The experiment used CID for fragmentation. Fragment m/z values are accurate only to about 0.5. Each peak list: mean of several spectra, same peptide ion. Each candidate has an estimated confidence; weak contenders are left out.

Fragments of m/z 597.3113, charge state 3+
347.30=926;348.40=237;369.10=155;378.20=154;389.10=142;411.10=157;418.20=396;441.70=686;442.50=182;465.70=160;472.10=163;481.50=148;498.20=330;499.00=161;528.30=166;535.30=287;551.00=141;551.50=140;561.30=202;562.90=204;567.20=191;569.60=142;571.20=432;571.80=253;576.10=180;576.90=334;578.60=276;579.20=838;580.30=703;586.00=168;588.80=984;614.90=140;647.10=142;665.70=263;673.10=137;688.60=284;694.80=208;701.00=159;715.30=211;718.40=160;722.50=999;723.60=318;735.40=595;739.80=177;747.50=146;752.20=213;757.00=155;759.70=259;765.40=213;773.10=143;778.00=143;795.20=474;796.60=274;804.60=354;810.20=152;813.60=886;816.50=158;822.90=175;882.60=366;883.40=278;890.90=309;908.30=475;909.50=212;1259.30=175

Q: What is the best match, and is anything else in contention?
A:
  NQFELYIFGM[Oxidation]LATVK (high)

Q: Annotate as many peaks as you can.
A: 347.30 y3 | 418.20 y4 | 735.40 y7 | 882.60 y8 | 441.70 y8^2+ | 498.20 y9^2+ | 701.00 y12^2+ | 795.20 b6 | 908.30 b7 | 528.30 b8^2+ | 722.50 b12^2+ | 773.10 b13^2+ | 813.60 b14-18^2+

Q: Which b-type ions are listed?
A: b6, b7, b8, b12 and b13.

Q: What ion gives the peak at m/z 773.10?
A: m/z 773.10 is labelled b13^2+, which refers to the first 13 residues (NQFELYIFGMLAT), charge 2+.

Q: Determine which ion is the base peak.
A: The m/z 722.50 peak is b12^2+, meaning the first 12 residues (NQFELYIFGMLA), charge 2+.